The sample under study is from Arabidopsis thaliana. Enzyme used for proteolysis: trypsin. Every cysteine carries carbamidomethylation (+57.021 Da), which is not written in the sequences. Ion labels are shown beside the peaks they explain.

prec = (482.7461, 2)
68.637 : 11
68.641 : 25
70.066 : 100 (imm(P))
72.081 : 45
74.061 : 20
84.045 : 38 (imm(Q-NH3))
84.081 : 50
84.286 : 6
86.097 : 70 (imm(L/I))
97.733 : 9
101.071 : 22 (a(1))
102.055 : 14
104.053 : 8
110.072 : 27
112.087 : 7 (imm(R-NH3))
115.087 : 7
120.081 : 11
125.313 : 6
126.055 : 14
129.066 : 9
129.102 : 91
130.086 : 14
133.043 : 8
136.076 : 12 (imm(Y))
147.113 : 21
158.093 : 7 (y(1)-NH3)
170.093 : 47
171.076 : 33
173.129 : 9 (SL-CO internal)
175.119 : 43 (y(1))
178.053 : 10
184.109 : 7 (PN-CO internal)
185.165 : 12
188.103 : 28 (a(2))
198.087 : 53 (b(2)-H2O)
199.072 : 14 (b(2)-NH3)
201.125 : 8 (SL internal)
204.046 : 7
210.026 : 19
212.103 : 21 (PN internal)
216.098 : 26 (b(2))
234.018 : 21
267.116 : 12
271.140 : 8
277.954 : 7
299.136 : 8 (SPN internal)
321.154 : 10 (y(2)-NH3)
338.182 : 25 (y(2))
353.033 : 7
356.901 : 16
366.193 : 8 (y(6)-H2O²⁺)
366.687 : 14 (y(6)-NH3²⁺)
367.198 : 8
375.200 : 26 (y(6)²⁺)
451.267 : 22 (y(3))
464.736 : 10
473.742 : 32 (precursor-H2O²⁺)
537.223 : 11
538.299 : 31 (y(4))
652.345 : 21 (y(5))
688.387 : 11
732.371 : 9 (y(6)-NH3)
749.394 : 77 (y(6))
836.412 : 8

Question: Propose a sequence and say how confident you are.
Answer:
#1 QSPNSLYR - 99%

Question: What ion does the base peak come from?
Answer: What appears at m/z 70.066 is imm(P), namely the immonium ion of proline.

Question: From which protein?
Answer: Argininosuccinate synthase, chloroplastic (At4g24830, Q9SZX3), residues 449 to 456 (not unique: other genes encoding it, 1).

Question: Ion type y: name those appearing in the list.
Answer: y1, y2, y3, y4, y5 and y6.

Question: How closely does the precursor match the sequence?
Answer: A theoretical m/z of 482.7460 puts the error at +0.3 ppm.